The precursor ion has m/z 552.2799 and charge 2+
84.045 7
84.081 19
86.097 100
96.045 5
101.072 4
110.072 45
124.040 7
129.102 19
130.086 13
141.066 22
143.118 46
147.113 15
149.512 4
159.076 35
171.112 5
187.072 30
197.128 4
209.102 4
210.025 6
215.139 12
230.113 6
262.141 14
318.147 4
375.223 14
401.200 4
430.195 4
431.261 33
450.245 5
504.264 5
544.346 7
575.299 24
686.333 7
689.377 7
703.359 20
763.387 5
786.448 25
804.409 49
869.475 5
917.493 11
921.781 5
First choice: GEITQAELDK, probable, 90%
Mods: none
Chemical formula: C46H78N12O19
Calculated monoisotopic mass: 1102.5506 Da
Precursor error: -4.9 ppm
Bond coverage: 8 of 9
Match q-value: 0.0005
Source protein: Zinc protease PqqE (pqqE, O25656)
Stretches of unproven order: G1-E2
Interpreted peaks: imm E-H2O (84.045), imm K-NH3 (84.081), imm L/I (86.097), imm Q (101.072), y1-H2O (129.102), y1-NH3 (130.086), y1 (147.113), a2 (159.076), b2 (187.072), IT-H2O internal (197.128), IT internal (215.139), TQ internal (230.113), y2 (262.141), y3 (375.223), b4 (401.200), TQAE internal (430.195), y8-H2O++ (450.245), y4 (504.264), y5 (575.299), y6-NH3 (686.333), y6 (703.359), y7 (804.409), y8 (917.493)
Probable second peptide in the scan: GIM(+15.99)GNAIGQVK, 2+, precursor 552.30. Ions: b2 (171.112), b3 (318.147), y4 (431.261), y5 (544.346), y8 (786.448)

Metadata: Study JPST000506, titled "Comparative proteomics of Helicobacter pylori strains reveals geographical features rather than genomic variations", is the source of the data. Experimental condition: organism: Helicobacter pylori. Proteins were proteolysed with trypsin.